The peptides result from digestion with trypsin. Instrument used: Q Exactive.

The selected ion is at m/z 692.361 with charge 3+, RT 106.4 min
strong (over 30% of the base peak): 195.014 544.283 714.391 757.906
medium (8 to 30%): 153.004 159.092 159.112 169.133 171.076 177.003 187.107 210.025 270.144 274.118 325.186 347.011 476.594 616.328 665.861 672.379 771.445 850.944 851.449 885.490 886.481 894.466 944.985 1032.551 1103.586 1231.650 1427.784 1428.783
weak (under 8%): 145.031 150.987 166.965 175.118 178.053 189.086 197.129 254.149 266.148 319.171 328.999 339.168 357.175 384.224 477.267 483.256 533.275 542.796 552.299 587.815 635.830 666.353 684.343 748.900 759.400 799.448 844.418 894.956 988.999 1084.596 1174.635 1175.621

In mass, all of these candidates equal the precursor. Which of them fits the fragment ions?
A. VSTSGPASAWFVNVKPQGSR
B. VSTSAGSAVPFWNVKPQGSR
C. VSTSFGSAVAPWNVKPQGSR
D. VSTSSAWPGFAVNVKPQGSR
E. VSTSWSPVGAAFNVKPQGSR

E - VSTSWSPVGAAFNVKPQGSR. Ion types: b and y; matched: 10 for A, 10 for B, 11 for C, 10 for D and 22 for E.

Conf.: confident
Peaks accounted for: immonium W (159.092); a2 (159.112); internal PV-CO (169.133); internal ST-H2O (171.076); y1 (175.118); b2 (187.107); internal ST (189.086); internal PV (197.129); internal PVG (254.149); b3-H2O (270.144); internal SW (274.118); y3 (319.171); internal PVGA (325.186); b4-H2O (357.175); y5 (544.283); y10^2+ (552.299); y11^2+ (587.815); y12^2+ (616.328); y13^2+ (665.861); y6 (672.379); y14^2+ (714.391); y15-H2O^2+ (748.900); y15^2+ (757.906); y7 (771.445); b8 (844.418); y16^2+ (850.944); y16^2+ 13C (851.449); y8 (885.490); y17^2+ (894.466); y18^2+ (944.985); y9 (1032.551); y10 (1103.586); y11 (1174.635); y12 (1231.650); y14 (1427.784); y14 13C (1428.783)